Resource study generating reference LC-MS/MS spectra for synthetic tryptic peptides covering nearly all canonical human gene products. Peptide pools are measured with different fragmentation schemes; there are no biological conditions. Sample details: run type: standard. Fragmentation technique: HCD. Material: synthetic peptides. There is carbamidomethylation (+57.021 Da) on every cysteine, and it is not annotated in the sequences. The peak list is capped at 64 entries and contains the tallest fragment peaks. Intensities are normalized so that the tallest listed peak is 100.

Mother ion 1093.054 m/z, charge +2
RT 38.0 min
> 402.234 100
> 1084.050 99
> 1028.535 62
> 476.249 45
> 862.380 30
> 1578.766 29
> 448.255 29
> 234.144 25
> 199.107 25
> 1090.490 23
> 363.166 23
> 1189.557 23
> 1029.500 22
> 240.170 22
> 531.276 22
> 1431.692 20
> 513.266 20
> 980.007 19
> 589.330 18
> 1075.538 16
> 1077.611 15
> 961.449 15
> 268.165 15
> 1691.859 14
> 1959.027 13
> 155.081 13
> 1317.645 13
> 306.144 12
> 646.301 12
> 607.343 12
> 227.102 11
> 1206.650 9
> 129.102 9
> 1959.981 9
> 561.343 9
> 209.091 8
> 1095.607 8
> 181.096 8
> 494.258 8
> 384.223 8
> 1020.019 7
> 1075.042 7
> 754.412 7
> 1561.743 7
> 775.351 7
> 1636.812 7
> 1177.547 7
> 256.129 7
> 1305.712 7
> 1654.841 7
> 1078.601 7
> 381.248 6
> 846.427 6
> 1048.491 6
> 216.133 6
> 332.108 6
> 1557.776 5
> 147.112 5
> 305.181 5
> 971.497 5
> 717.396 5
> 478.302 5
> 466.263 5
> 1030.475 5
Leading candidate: EPPGLIFNKVEVSEDEPASK
Match confidence: 0.99
PTMs: none
Matched intensity: 85%
Cleavages seen: 17 of 19
Measured neutral mass: 2184.093 Da
Peak labels: {"y1-H2O+": 129.102, "y1+": 147.112, "internal-PG": 155.081, "a2+": 199.107, "b2-H2O+": 209.091, "y2-H2O+": 216.133, "b2+": 227.102, "y2+": 234.144, "internal-PAS": 256.129, "internal-PGL": 268.165, "y3+": 305.181, "b3-H2O+": 306.144, "internal-SED": 332.108, "b4-H2O+": 363.166, "internal-PGLI": 381.248, "y4-H2O+": 384.223, "y4+": 402.234, "a5+": 466.263, "b5-H2O+": 476.249, "internal-PPGLI": 478.302, "b5+": 494.258, "y5-H2O+": 513.266, "y5+": 531.276, "b6-H2O+": 589.330, "b6+": 607.343, "y6+": 646.301, "b7+": 754.412, "y7+": 775.351, "y15++": 846.427, "y8+": 862.380, "y9+": 961.449, "y18-NH3++": 971.497, "y18++": 980.007, "y19++": 1028.535, "b10-H2O+": 1077.611, "b10-NH3+": 1078.601, "p-H2O++": 1084.050, "y10+": 1090.490, "b10+": 1095.607, "y11+": 1189.557, "b11-H2O+": 1206.650, "b12-H2O+": 1305.712, "y12+": 1317.645, "y13+": 1431.692, "y14-NH3+": 1561.743, "y14+": 1578.766, "b15-H2O+": 1636.812, "b15+": 1654.841, "y15+": 1691.859, "y18+": 1959.027}